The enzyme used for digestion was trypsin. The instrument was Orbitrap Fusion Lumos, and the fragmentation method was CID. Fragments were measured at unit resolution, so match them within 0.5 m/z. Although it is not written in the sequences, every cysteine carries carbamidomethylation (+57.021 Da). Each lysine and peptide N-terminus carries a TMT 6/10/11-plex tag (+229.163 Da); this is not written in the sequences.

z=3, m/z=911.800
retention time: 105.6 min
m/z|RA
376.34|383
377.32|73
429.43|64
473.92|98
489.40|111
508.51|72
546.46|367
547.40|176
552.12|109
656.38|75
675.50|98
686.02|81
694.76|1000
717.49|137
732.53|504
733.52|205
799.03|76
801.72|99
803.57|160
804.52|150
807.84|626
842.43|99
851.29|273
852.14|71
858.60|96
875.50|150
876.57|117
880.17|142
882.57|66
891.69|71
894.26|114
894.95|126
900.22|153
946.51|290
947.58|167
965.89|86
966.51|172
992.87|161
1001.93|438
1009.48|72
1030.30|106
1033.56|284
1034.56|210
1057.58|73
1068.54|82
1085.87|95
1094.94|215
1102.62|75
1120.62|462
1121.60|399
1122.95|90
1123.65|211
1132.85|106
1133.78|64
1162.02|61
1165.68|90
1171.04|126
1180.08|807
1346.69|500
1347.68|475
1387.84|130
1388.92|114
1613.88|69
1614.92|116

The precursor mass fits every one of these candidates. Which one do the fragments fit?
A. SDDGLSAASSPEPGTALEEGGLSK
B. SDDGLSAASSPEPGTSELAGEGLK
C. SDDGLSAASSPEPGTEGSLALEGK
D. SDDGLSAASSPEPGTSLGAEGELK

(B)
The counts of b and y ions that match are 18 for A, 23 for B, 20 for C and 20 for D.

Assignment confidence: 99%
Fragment ions: 376.34 = y1 | 377.32 = y1 13C | 473.92 = b8 2+ | 489.40 = y2 | 546.46 = y3 | 675.50 = y4 | 694.76 = y12 2+ | 717.49 = b5 | 732.53 = y5 | 733.52 = y5 13C | 801.72 = b15 2+ | 803.57 = y6 | 807.84 = y14 2+ | 851.29 = y15 2+ | 875.50 = b7 | 894.95 = y16 2+ | 946.51 = b8 | 947.58 = b8 13C | 965.89 = y18 2+ or b18 2+ | 1001.93 = b19 2+ | 1009.48 = y19 2+ | 1030.30 = b20 2+ | 1033.56 = b9 | 1034.56 = b9 13C | 1102.62 = b10-H2O | 1120.62 = b10 | 1121.60 = b10 13C | 1122.95 = b22 2+ | 1132.85 = y9 | 1133.78 = y9 13C | 1346.69 = b12 | 1347.68 = b12 13C | 1387.84 = y12 | 1388.92 = y12 13C | 1613.88 = y14